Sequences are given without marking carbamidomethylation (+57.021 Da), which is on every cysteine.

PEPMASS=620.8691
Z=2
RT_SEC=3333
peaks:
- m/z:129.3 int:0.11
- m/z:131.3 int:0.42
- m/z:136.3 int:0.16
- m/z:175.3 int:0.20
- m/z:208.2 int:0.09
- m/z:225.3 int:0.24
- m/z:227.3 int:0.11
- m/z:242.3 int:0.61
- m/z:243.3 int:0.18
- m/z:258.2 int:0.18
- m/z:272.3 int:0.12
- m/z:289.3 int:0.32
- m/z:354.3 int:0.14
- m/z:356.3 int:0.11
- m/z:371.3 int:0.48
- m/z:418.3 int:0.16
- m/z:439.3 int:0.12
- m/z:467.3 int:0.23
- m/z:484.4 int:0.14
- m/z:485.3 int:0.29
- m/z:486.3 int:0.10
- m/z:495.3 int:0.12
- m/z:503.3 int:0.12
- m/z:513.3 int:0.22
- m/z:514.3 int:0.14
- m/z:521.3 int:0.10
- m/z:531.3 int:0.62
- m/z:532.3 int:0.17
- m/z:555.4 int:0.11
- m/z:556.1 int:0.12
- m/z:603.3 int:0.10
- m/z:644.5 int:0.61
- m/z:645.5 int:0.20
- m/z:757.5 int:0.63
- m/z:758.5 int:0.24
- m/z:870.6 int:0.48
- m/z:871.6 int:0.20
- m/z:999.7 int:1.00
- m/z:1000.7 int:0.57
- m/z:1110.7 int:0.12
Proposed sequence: LQELLILENR, confident, 99%
Modified residues: none
Theoretical neutral mass: 1239.7187 Da
Mass error: +4.0 ppm
Matched intensity: 75%
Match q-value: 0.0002
Measured neutral mass: 1239.724 Da
Stretches of unproven order: L1-Q2
Ions assigned: 175.3 (y(1) +R), 289.3 (y(2) +N), 418.3 (y(3) +E), 531.3 (y(4) +L), 644.5 (y(5) +I), 757.5 (y(6) +L), 870.6 (y(7) +L), 999.7 (y(8) +E), 242.3 (b(2) +LQ), 371.3 (b(3) +E), 484.4 (b(4) +L), 272.3 (y(2)-NH3), 513.3 (y(4)-H2O), 1110.7 (y(9)-NH3), 555.4 (y(9)-H2O++), 225.3 (b(2)-NH3), 354.3 (b(3)-NH3), 467.3 (b(4)-NH3), 532.3 (y(4) M+1), 645.5 (y(5) M+1), 758.5 (y(6) M+1), 871.6 (y(7) M+1), 1000.7 (y(8) M+1)

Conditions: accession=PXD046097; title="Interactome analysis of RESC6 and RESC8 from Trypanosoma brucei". Sample origin: Trypanosoma brucei. Sample details: strain: procyclic form 29-13; material: mitochondrial extract; extract: streptavidin pulldown of biotinylated proteins; genotype: RESC8-TurboID, RESC14 RNAi. Digest: trypsin. These are HCD spectra acquired on Orbitrap Fusion Lumos. Fragment m/z values are accurate only to about 0.5.